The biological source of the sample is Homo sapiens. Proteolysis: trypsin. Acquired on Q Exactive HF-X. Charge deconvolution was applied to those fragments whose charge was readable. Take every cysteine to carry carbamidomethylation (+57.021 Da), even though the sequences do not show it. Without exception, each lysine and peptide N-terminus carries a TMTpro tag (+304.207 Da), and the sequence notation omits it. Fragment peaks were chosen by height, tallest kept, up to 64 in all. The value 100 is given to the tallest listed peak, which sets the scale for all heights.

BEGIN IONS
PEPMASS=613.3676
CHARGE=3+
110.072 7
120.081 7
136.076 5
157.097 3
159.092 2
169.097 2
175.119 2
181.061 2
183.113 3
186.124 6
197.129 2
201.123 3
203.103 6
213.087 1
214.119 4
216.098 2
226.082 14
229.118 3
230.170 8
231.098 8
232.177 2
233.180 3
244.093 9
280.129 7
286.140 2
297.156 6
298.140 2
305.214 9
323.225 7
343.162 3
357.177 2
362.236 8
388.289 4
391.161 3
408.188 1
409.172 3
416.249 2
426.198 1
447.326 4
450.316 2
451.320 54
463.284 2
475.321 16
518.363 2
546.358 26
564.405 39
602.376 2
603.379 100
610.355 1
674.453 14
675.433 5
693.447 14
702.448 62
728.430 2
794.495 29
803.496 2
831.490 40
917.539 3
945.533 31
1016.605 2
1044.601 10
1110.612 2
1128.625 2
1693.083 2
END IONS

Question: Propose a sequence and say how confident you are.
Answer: GLAGVENVTELK (0.99)

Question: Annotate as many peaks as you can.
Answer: 603.379 b4, 702.448 b5, 451.320 y1, 831.490 b6, 564.405 y2, 945.533 b7, 794.495 y4, 546.358 b3, 475.321 b2, 226.082 internal EN-H2O, 693.447 y3, 674.453 a5, 1044.601 b8, 305.214 intact tag, 244.093 internal EN, 231.098 internal TE, 362.236 b1, 203.103 internal TE-CO, 186.124 internal NV-CO, 675.433 y3-H2O, 447.326 a2, 214.119 internal NV, 917.539 a7, 201.123 internal VT, 157.097 internal GV, 229.118 internal VE, 183.113 internal VT-H2O, 343.162 internal VEN, 803.496 a6, 1016.605 a8, 1128.625 b9-NH3, 357.177 internal AGVE, 518.363 a3, 286.140 internal GVE, 216.098 internal EN-CO, 213.087 internal TE-H2O

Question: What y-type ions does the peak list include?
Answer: y1, y2, y3 and y4.

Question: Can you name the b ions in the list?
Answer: b1, b2, b3, b4, b5, b6, b7 and b8.

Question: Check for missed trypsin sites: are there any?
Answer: None present.